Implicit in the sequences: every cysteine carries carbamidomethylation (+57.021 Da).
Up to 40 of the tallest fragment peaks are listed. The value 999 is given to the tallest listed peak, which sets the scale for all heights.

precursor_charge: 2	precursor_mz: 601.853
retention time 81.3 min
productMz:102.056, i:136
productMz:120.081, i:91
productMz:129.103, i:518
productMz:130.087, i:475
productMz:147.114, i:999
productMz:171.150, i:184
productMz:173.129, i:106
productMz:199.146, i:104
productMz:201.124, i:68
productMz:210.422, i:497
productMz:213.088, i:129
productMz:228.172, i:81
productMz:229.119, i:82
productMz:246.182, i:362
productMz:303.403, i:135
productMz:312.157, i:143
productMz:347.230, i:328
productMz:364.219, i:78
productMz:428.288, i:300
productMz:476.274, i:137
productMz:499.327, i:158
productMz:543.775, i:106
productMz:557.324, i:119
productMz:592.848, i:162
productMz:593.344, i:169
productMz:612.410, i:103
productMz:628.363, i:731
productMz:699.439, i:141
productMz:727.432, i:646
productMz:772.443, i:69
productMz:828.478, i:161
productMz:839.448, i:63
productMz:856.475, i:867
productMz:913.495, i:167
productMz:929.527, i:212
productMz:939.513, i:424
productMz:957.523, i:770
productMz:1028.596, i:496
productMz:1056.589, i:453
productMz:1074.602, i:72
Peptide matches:
- RGVMLAVETVK [99%]
Mods: none; Calculated monoisotopic mass: 1201.6853 Da; From protein: Heat shock protein 60A (Hsp60A, O02649); Order taken from the database: R1-L5
Ions assigned: 102.056 [imm. E] | 129.103 [y1-H2O] | 130.087 [y1-NH3] | 147.114 [y1] | 173.129 [int TV-CO] | 201.124 [int TV] | 228.172 [y2-H2O] | 229.119 [int VE] | 246.182 [y2] | 347.230 [y3] | 364.219 [b7 2+] | 476.274 [y4] | 557.324 [b5] | 592.848 [parent-H2O 2+] | 593.344 [parent-NH3 2+] | 628.363 [b6] | 699.439 [a7] | 727.432 [b7] | 828.478 [a8] | 839.448 [b8-NH3] | 856.475 [b8] | 929.527 [a9] | 939.513 [b9-H2O] | 957.523 [b9] | 1028.596 [a10] | 1056.589 [b10]

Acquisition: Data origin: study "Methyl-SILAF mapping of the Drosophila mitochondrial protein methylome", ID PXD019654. Taxonomy: Drosophila melanogaster. Protease: trypsin. Fragment ions were generated by HCD.